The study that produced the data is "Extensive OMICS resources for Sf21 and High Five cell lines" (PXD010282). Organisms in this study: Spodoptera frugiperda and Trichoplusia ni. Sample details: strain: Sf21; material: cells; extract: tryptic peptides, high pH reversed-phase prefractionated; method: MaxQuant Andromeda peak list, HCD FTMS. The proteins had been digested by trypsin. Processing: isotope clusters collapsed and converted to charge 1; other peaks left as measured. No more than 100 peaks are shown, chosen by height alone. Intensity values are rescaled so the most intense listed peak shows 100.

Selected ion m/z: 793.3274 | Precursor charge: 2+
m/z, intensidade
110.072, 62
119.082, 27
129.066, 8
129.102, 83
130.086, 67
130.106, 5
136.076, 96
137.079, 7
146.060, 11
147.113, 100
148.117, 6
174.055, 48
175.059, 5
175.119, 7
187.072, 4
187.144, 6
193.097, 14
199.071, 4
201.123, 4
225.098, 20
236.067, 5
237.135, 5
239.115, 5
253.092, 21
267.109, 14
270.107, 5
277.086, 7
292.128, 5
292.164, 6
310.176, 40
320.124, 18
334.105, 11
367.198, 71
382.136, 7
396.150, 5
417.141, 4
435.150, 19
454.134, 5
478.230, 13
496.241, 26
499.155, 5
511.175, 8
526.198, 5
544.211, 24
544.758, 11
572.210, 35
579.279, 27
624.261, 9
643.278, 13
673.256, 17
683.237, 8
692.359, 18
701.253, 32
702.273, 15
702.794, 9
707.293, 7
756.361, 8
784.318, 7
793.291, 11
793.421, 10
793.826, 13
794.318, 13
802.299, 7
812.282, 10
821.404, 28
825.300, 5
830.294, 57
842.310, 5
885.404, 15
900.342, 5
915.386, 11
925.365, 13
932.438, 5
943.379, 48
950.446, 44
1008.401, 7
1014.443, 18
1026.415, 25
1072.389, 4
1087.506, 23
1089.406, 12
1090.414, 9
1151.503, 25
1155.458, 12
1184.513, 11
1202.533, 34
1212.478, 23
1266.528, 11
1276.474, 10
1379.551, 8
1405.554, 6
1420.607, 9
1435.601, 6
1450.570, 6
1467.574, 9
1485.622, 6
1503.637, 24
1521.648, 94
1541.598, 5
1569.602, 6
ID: TW[+31.9898]DHEELM[+15.9949]EGYK
Confidence: high
Other possibilities: -
Modified residues: dioxidation on W2 and oxidation on M8; Chemical formula: C68H96N16O26S; Calculated monoisotopic mass: 1584.6402 Da; Explained intensity: 74%; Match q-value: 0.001; Precursor neutral mass: 1584.640 Da; Order not fixed by the main ion series: T1-W2
Ion assignments:
y1: 147.11
y2: 310.18
y3: 367.20
y4: 496.24
y5: 643.28
y6: 756.36
y7: 885.40
y8: 1014.44
y9: 1151.50
y10: 1266.53
b2: 320.12
b3: 435.15
b4: 572.21
b5: 701.25
b6: 830.29
b7: 943.38
b10: 1276.47
y1-H2O: 129.10
y1-NH3: 130.09
y2-H2O: 292.16
y4-H2O: 478.23
y5-CH4SO: 579.28
y6-CH4SO: 692.36
y7-CH4SO: 821.40
y8-CH4SO: 950.45
y9-CH4SO: 1087.51
y10-CH4SO: 1202.53
y11-CH4SO: 1420.61
y11-NH3: 1467.57
b3-H2O: 417.14
b5-H2O: 683.24
b6-H2O: 812.28
b7-H2O: 925.37
b8-CH4SO: 1026.42
b9-CH4SO: 1155.46
b10-CH4SO: 1212.48
a2: 292.13
a4: 544.21
a5: 673.26
a6: 802.30
a7: 915.39
p-H2O(2+): 784.32
internal EG: 187.07
internal DH-CO: 225.10
internal HE-CO: 239.12
internal DH: 253.09
internal HE: 267.11
internal M[+15.9949]E: 277.09
internal W[+31.9898]D: 334.11
internal DHE: 382.14
internal HEE: 396.15
internal DHEE: 511.18
immonium H: 110.07
immonium Y: 136.08
y1-H2O iso1: 130.11
immonium Y iso1: 137.08
y1 iso1: 148.12